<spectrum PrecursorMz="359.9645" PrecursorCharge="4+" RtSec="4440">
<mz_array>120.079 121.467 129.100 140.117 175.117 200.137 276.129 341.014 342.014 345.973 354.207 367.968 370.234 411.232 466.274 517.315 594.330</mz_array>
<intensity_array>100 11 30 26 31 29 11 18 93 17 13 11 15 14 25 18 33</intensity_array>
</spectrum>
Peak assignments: {"y(1)": 175.12, "y(3)": 466.27, "y(4)": 594.33, "y(5)²⁺": 354.21, "y(6)²⁺": 411.23, "b(3)": 370.23, "b(4)": 517.32, "imm. F": 120.08}
Sequence: KLQFVNLQYKR [very high, 99%]
Modified residues: none; Calculated mass: 1435.8300 Da; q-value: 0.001; Residues whose order the peaks leave open: K1-Q3, Y9-K10

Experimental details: Experimental condition: organism: Nicotiana benthamiana. Proteolytic enzyme: trypsin. The instrument in this experiment was Orbitrap Exploris 480; ions were fragmented by HCD.